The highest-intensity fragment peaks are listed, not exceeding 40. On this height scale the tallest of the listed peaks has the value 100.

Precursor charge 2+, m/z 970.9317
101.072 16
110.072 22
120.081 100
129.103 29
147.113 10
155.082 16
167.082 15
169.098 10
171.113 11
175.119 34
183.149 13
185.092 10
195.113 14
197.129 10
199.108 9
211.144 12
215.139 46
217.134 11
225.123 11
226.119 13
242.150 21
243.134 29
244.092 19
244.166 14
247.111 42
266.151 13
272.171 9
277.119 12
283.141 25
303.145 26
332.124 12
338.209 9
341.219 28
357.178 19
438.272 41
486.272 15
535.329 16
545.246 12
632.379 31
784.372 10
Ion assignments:
y2 +HF	303.15
y5 +NGA	545.25
b2 +EI	243.13
y8-H3PO4	784.37
b2-H2O	225.12
b3-H2O	338.21
a2	215.14
internal DAG	244.09
internal LQD	357.18
imm Q	101.07
imm H	110.07
imm F	120.08
Ranking:
- EILQDAGFANGS[+79.9663]INGAHF (60%)
- other (40%)

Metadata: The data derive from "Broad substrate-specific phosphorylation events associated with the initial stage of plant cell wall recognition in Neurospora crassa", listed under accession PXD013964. Organism of origin: Neurospora crassa. Sample conditions: strain: FGSC 2489; genotype: wild type; medium: Vogel's salts, pre-grown on 2% sucrose; treatment: cellobiose; dose: 0.5%; time: 2 minute; extract: IMAC phosphopeptide enrichment. Cleavage enzyme: trypsin. Instrument | Q Exactive.